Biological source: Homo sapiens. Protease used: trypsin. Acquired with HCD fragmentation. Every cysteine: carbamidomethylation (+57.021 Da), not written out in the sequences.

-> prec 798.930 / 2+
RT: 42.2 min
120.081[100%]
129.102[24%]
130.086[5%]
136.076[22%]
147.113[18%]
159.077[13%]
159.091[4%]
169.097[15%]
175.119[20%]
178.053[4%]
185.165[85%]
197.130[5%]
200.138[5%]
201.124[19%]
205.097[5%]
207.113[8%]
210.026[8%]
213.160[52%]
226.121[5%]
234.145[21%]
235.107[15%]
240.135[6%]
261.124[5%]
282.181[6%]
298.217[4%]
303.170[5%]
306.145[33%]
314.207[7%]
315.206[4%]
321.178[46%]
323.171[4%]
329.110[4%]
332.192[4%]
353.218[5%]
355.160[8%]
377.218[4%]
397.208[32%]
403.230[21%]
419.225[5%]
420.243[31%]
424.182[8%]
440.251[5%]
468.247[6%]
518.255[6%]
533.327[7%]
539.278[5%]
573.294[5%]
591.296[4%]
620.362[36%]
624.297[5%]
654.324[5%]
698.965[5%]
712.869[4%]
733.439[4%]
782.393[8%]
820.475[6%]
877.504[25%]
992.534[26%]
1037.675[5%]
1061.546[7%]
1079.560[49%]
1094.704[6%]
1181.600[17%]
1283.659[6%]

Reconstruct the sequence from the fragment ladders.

The neutral mass of the precursor (m/z 798.930, 2+) is 1595.845 Da.

y series read C-terminus first; origin at water plus a proton (19.018):
y1 147.113: +128.095 = K
y2 234.145: +87.032 = S
y3 321.178: +87.033 = S
y4 420.243: +99.065 = V
y5 533.327: +113.084 = L/I
y6 620.362: +87.035 = S
y7 733.439: +113.077 = L/I
y8 820.475: +87.036 = S
y9 877.504: +57.029 = G
y10 992.534: +115.030 = a gap consistent with D
y11 1079.560: +87.026 = S
y13 1283.659: +204.099 = possibly F + G
From the final y ion to the full peptide (MH+): 313.19 = residues left unassigned

b series (read from the N-terminus; start 1.007, a proton):
b2 213.160: +212.153 = possibly L/I + V
b3 314.207: +101.047 = T

These steps get as far as <212.153>T<204.099>S<115.030>GSLSLVSSK, leaving the gaps open. Leu and Ile weigh the same, so both are written L.

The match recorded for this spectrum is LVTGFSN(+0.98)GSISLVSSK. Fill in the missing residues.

LV weighs 212.152, for the gap of 212.153.
GF weighs 204.090, for the gap of 204.099.
N(+0.98) weighs 115.027, for the gap of 115.030.
Calculated mass 1595.841 Da; observed 1595.845 Da.

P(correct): 99%
Peak assignments: {"F immonium": 120.08, "y1-H2O": 129.10, "y1-NH3": 130.09, "y1": 147.11, "int(TG)": 159.08, "a2": 185.17, "int(VT)": 201.12, "int(GF)": 205.10, "int(FS-CO)": 207.11, "b2": 213.16, "y2": 234.15, "int(FS)": 235.11, "y3-H2O": 303.17, "int(TGF)": 306.15, "b3": 314.21, "y3": 321.18, "b4-H2O": 353.22, "y4": 420.24, "y5": 533.33, "y6": 620.36, "y7": 733.44, "y8": 820.48, "y9": 877.50, "y10": 992.53, "y11-H2O": 1061.55, "y11": 1079.56, "y13": 1283.66}